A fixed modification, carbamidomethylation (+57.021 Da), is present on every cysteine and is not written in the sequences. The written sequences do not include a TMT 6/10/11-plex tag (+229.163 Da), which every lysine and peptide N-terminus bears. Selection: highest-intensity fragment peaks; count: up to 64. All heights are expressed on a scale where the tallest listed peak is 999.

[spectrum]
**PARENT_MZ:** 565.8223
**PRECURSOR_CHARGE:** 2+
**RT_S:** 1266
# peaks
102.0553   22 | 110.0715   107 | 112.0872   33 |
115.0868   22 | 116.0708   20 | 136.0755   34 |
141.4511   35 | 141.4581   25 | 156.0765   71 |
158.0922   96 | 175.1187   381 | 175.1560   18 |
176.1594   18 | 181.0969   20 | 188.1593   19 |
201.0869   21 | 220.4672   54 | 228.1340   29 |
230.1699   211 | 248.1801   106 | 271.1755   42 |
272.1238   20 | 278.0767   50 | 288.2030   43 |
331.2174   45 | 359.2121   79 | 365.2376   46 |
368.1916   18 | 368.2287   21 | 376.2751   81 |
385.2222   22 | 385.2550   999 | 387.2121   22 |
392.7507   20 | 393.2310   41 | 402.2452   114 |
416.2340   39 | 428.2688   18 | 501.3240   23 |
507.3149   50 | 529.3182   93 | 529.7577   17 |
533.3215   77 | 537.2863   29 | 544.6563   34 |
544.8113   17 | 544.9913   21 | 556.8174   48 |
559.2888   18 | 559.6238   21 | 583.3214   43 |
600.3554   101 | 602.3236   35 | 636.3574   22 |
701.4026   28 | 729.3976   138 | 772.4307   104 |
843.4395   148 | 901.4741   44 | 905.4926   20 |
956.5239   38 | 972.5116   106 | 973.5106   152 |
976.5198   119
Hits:
- EGIAENLR (0.99)
Mods: only the fixed ones; Formula: C45[13C]4H84N13[15N]O16; Monoisotopic mass: 1129.6294 Da; Mass error: +0.5 ppm; Matched intensity: 41%; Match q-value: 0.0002; Protein match: Phosphate uptake regulator PhoU (DQK91_12530, A0A6P1ZI39); Residues: 11-18; Precursor neutral mass: 1129.630 Da
Identified fragments:
102.0553 immonium E
112.0872 immonium R-NH3
158.0922 y_1-NH3
175.1187 y_1
230.1699 intact tag
271.1755 y_2-NH3
288.2030 y_2
331.2174 a_1
359.2121 b_1
385.2222 y_3-NH3
402.2452 y_3
416.2340 b_2
501.3240 a_3
529.3182 b_3
556.8174 precursor-H2O++
600.3554 b_4
602.3236 y_5
701.4026 a_5
729.3976 b_5
772.4307 y_7
843.4395 b_6
956.5239 b_7

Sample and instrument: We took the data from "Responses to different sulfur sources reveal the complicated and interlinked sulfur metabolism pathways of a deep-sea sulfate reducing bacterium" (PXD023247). Biological source: Oceanidesulfovibrio marinus. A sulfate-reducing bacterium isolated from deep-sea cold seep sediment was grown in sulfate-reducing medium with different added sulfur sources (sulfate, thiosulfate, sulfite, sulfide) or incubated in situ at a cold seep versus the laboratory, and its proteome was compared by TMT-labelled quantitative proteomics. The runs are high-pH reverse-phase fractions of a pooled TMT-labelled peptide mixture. Sample details: run type: fraction series; strain: CS1; material: cells. The digest was prepared with trypsin. Peptides were fragmented with HCD and the spectra were recorded on Q Exactive Plus.